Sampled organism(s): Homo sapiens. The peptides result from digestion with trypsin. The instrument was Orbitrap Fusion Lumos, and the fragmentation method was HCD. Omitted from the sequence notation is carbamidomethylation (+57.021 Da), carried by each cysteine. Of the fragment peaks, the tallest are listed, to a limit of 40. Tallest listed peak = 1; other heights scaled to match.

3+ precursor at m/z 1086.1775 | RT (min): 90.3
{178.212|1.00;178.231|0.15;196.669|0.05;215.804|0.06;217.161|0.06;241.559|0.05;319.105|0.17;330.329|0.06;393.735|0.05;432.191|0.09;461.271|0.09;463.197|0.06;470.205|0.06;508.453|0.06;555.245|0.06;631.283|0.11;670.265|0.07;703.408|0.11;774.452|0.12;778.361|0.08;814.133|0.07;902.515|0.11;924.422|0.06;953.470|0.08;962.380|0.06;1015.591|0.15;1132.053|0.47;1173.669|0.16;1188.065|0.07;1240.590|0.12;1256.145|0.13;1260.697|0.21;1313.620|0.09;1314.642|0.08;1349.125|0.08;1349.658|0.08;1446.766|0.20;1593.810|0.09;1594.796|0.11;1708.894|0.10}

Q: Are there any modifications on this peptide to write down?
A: Yes - a diglycine remnant of ubiquitin on K24.

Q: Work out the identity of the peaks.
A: y5 (461.271); y6 (703.408); y7 (774.452); y8 (902.515); y9 (1015.591); y11 (1173.669); y12 (1260.697); y13 (1446.766); y14 (1593.810); y15 (1708.894); y20^2 (1132.053); y23^2 (1313.620); y24^2 (1349.125); b3 (319.105); b4 (432.191); b6 (631.283); b7 (778.361); y17-NH3^2 (953.470); y21-NH3^2 (1188.065); internal PENVD (555.245); internal PENVDD (670.265)

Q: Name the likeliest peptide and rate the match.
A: SACLQAFSEPENVDDFWSSALQAK[GG]SAGVK - 99%

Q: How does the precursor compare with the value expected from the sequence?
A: Taking 1086.1787 as the calculated m/z, the error equals -1.1 ppm.